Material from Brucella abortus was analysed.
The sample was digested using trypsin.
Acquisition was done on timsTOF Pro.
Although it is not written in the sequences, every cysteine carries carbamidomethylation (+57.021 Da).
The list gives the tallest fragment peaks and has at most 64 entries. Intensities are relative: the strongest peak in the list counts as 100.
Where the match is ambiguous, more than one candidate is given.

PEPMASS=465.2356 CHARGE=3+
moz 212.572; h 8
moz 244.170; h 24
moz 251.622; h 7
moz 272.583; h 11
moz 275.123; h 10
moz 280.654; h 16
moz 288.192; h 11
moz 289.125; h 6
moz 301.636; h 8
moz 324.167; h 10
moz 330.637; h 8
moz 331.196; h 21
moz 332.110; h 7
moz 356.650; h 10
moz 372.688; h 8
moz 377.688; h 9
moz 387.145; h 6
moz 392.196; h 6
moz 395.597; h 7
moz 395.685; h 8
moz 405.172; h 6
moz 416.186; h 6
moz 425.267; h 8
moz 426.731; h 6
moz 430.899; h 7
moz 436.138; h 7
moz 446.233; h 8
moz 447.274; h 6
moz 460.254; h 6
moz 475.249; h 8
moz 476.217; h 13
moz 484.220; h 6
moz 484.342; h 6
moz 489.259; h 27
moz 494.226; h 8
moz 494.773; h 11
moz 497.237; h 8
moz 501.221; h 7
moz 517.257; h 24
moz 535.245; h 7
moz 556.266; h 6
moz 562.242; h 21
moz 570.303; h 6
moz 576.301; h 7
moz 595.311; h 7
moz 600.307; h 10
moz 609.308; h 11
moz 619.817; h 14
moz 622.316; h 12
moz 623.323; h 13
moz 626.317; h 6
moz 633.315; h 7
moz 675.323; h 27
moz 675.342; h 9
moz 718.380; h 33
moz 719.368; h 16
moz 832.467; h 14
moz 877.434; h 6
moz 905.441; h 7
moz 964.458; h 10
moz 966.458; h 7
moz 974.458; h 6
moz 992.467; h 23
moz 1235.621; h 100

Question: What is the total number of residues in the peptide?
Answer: Its length is 13 residues.

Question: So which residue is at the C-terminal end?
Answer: Lysine, i.e. K.

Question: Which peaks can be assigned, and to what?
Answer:
y2+: 244.170
y3+: 331.196
b7-H2O++: 377.688
y5+: 475.249
y9++: 494.773
internal SCRI: 517.257
b5+: 562.242
y11-H2O++: 609.308
y6+: 622.316
b6+: 675.323
y7+: 719.368
y8+: 832.467
y11+: 1235.621

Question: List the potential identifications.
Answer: SASCRIPFGSSPK - 0.99

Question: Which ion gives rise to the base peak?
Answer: The peak at m/z 1235.621 is y11+: the last 11 residues (SCRIPFGSSPK), charge 1+.